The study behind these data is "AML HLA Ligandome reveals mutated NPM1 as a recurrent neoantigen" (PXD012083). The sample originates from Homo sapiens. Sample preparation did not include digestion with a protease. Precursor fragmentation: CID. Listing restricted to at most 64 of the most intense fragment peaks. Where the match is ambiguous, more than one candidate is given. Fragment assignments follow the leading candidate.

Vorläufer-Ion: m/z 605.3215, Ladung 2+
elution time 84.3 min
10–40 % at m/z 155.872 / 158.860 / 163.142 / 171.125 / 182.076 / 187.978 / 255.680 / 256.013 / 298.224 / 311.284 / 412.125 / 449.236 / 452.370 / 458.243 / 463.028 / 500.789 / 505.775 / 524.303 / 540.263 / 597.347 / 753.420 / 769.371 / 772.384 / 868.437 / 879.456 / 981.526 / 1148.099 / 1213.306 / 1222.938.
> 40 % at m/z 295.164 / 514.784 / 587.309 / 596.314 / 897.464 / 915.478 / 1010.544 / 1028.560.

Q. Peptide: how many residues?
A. 10 residues.

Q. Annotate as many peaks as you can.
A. y2 +LY (295.164), y4 +TK (524.303), y6 +TQ (753.420), y7 +D (868.437), y8 +I (981.526), b8 (915.478), b8(2+) (458.243), b9 +L (1028.560), b9(2+) (514.784), b5-H2O (540.263), b7-H2O (769.371), b8-H2O (897.464), b8-H2O(2+) (449.236), b9-H2O (1010.544), b9-H2O(2+) (505.775), p-H2O(2+) (596.314)

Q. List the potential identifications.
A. {"EVIDTQTKLY": "very high"}

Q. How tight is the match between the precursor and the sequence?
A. With a calculated m/z of 605.3217, the error comes to -0.3 ppm.